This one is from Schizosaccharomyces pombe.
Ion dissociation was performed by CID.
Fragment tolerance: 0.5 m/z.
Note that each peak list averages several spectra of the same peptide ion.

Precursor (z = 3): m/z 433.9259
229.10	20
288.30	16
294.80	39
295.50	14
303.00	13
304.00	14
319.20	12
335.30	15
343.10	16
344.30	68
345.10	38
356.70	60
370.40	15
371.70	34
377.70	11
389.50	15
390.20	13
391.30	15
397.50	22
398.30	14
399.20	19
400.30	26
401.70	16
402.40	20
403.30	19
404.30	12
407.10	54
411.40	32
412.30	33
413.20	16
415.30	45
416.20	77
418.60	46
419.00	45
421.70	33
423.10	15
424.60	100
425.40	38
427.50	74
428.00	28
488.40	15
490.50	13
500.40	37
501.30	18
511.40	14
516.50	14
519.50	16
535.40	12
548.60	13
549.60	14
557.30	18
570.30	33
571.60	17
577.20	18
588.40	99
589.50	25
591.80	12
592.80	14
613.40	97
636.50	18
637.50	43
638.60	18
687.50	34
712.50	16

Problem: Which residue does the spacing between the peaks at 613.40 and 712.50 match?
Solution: Delta = 99.10; match: valine (V) (residue mass 99.07).

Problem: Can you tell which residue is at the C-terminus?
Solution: That is lysine (K).

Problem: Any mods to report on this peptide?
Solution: None.

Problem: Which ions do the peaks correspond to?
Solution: 294.80 (y_6(2+)), 344.30 (y_7(2+)), 356.70 (b_6(2+)), 400.30 (b_7(2+)), 412.30 (y_4-18), 500.40 (b_4), 588.40 (y_6), 589.50 (y_6 iso1), 613.40 (b_5), 687.50 (y_7), 712.50 (b_6)

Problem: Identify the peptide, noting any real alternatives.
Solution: RVDEIVSAAIVK, probability 0.99

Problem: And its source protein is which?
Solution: Probable Rho-GTPase-activating protein 9 (rga9, Q9UUJ3), residues 118 to 129.

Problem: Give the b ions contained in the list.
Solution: b4, b5, b6 and b7.

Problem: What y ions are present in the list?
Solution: y6 and y7.

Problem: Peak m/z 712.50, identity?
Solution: m/z: 712.50 | Ion: b_6 | Description: the first 6 residues (RVDEIV), charge 1+